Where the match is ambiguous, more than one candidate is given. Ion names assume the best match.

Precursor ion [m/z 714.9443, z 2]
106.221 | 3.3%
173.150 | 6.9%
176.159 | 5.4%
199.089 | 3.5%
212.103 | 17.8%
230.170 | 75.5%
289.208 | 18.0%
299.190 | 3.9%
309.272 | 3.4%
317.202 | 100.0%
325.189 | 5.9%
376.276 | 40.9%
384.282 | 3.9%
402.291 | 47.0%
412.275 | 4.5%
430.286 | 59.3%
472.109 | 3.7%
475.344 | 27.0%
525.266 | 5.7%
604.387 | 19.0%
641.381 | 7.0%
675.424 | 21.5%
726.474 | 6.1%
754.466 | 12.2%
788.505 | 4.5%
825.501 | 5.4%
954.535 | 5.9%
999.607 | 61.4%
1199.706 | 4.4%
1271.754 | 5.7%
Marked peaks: {"376.28": "y(1) +K[TMT6plex]", "475.34": "y(2) +V", "604.39": "y(3) +E", "675.42": "y(4) +A", "788.51": "y(5) +L", "999.61": "y(7) +PN", "317.20": "b(1) +[TMT6plex]-S", "430.29": "b(2) +I", "641.38": "b(4) +PN", "754.47": "b(5) +L", "825.50": "b(6) +A", "412.28": "b(2)-H2O", "289.21": "a(1)", "402.29": "a(2)", "726.47": "a(5)", "212.10": "internal PN", "325.19": "internal IPN", "525.27": "internal PNLAE", "230.17": "whole tag"}
Potential peptides: {"[TMT6plex]-SIPNLAEVK[TMT6plex]": "99%"}
Modifications: a TMT 6/10/11-plex tag on the N-terminus and a TMT 6/10/11-plex tag on K9 | Formula: C59[13C]8H115N13[15N]2O18 | Mass error: -0.9 ppm | Intensity explained: 92% | Bond coverage: 7 of 8 | Source protein: Protein deacetylase HDAC6 (HDAC6, Q9UBN7) | Protein positions: 43-51 | Species: Homo sapiens | Residues the ladder does not order: P3-N4

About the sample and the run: Sample source (organism): Homo sapiens. Experimental condition: material: lysate mix of HEK293, K-562, HepG2 cells and placenta; method: kinobeads pull-down, TMT labelled. Proteolysis was carried out with trypsin.